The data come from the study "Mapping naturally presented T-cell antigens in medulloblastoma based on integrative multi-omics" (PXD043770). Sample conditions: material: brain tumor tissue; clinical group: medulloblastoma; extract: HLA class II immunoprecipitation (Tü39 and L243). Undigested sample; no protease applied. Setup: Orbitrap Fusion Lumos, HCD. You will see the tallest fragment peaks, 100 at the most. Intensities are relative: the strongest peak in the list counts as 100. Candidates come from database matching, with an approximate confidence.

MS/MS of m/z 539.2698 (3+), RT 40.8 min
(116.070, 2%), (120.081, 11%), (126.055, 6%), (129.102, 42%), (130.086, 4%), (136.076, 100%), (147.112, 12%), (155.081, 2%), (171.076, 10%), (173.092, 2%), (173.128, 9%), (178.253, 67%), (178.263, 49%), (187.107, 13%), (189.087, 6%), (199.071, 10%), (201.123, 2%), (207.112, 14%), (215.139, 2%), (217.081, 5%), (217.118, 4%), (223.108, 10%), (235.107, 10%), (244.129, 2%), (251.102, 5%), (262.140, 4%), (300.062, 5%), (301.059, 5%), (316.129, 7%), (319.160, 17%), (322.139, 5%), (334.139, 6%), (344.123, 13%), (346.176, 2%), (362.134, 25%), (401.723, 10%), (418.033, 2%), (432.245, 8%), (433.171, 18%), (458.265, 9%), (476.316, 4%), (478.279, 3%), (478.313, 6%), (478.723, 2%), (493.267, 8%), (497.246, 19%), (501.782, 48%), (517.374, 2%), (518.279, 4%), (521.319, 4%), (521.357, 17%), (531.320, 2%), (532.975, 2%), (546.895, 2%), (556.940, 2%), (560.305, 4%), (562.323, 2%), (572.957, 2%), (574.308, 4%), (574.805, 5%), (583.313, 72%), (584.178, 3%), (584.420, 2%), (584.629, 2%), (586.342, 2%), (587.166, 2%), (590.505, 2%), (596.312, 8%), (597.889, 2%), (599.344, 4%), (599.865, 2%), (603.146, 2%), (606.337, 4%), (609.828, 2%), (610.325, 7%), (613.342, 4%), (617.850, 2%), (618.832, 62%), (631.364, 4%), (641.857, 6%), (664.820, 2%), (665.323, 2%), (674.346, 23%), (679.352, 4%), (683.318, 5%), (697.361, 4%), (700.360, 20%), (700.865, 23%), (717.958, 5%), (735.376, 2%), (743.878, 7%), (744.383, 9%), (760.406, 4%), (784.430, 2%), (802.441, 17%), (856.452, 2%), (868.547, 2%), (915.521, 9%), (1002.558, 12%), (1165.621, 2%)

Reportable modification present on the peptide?
No, there is none to report.

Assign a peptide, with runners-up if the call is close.
ESYAYSLKNQIGDK, 99%

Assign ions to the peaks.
{"imm(Y)": 136.076, "y10²⁺": 583.313, "y11²⁺": 618.832, "y9²⁺": 501.782, "y1-H2O": 129.102, "b3-H2O": 362.134, "y12²⁺ 13C": 700.865, "y6": 674.346, "y12²⁺": 700.360, "b4-H2O": 433.171, "y3": 319.160, "y7": 802.441, "int YA-CO": 207.112, "y9": 1002.558, "y1": 147.112, "int YA": 235.107, "b2-H2O": 199.071, "y7²⁺": 401.723, "int SY-CO": 223.108, "y8²⁺": 458.265, "y13²⁺ 13C": 744.383, "y8": 915.521, "int SL-CO": 173.128, "y4": 432.245, "y9-NH3²⁺": 493.267, "y11-NH3²⁺": 610.325, "y13²⁺": 743.878, "a2": 189.087, "b2": 217.081, "int SYA": 322.139, "int SY": 251.102, "y10-NH3²⁺": 574.805, "y2": 262.140, "y5": 560.305, "y1-NH3": 130.086, "y10-H2O²⁺": 574.308, "int SL": 201.123, "y2-H2O": 244.129, "y10": 1165.621, "y7-H2O": 784.430, "y11-H2O²⁺": 609.828}

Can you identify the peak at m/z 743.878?
The signal at m/z 743.878 is annotated y13²⁺: the last 13 residues (SYAYSLKNQIGDK), charge 2+.

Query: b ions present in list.
b2.

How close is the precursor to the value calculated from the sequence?
The deviation from the calculated m/z of 539.2703 is -0.9 ppm.

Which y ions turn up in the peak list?
y1, y2, y3, y4, y5, y6, y7, y8, y9, y10, y11, y12 and y13.